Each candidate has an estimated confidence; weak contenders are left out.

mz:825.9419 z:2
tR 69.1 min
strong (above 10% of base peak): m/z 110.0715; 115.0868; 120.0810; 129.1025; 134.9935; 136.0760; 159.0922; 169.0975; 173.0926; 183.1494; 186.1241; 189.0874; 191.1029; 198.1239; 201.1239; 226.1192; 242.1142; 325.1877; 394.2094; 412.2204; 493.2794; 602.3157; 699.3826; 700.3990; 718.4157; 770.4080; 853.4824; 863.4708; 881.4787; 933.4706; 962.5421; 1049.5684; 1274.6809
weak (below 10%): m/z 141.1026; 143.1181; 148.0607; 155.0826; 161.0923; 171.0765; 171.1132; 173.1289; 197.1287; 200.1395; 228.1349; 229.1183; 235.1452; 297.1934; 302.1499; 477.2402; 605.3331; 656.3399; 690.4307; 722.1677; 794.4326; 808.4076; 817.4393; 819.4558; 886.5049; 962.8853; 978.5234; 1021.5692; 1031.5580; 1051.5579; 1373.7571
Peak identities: 120.0810 (Imm-F); 136.0760 (Imm-Y); 141.1026 (PA-CO internal); 161.0923 (ST-CO internal); 169.0975 (PA internal); 171.0765 (ST-H2O internal); 173.0926 (y2-H2O); 173.1289 (SI-CO internal); 189.0874 (ST internal); 191.1029 (y2); 198.1239 (PQ-CO internal); 200.1395 (QV-CO internal); 201.1239 (SI internal); 226.1192 (PQ internal); 228.1349 (QV internal); 325.1877 (PQV internal); 394.2094 (PAPQ internal); 412.2204 (PQVS internal); 493.2794 (PAPQV internal); 602.3157 (y6); 605.3331 (b5); 700.3990 (b6-H2O); 718.4157 (b6); 770.4080 (y8); 853.4824 (a7); 863.4708 (b7-H2O); 881.4787 (b7); 933.4706 (y9); 978.5234 (b8); 1021.5692 (a9); 1031.5580 (b9-H2O); 1049.5684 (b9); 1274.6809 (b11); 1373.7571 (b12)
Matches:
  KLEFSIYPAPQVSTA	very strong
PTMs: none
Calculated mass: 1649.8665 Da
Precursor mass error: +1.7 ppm
Explained intensity: 66%
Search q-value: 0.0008
Order not fixed by the main ion series: K1-S5, P10-Q11, T14-A15

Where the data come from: Organisms in this study: Escherichia coli and Homo sapiens. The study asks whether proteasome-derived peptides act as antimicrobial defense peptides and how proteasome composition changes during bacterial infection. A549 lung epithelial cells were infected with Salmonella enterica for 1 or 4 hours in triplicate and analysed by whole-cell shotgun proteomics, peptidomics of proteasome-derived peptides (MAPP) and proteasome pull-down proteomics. The analysis was done without digesting the sample with a protease. Instrument: Orbitrap Exploris 480; fragmentation: HCD.